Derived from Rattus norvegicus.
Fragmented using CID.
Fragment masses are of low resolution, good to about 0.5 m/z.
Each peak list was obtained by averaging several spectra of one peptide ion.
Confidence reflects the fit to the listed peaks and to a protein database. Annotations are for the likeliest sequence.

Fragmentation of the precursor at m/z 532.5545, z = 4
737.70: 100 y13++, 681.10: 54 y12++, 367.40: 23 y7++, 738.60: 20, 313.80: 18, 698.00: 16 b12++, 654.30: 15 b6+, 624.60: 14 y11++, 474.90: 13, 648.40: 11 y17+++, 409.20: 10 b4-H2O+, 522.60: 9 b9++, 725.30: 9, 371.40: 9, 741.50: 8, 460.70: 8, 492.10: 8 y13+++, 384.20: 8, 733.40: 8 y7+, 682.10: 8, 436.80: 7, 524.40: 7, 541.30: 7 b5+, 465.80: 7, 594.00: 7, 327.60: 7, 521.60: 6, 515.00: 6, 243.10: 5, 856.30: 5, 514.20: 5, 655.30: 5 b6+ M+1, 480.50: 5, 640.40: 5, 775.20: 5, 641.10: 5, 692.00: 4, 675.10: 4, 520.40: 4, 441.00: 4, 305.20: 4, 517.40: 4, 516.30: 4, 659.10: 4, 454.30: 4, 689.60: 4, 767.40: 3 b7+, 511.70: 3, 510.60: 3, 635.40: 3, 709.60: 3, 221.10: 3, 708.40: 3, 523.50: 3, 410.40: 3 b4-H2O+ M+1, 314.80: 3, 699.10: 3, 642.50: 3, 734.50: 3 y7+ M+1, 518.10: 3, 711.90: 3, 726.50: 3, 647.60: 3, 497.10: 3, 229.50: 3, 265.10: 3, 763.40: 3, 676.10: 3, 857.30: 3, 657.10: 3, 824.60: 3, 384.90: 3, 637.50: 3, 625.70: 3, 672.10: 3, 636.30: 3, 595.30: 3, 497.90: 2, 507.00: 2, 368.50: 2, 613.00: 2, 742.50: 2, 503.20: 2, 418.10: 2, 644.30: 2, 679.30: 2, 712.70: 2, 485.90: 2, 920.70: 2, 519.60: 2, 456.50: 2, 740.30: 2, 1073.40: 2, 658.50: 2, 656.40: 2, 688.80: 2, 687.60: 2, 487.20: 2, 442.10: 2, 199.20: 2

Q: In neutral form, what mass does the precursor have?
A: The calculation (m/z − 1.00728) × 4 returns 2126.189 Da.

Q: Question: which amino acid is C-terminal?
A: It is lysine (K).

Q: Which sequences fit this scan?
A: NALQNIILYHLTPGVYIGK [99%]

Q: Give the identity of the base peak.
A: Peak at m/z 737.70, assigned y13++: the last 13 residues (ILYHLTPGVYIGK), charge 2+.

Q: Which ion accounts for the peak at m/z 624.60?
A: m/z 624.60 is assigned as y11++, that is, the last 11 residues (YHLTPGVYIGK), charge 2+.

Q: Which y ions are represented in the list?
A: y7, y11, y12, y13 and y17.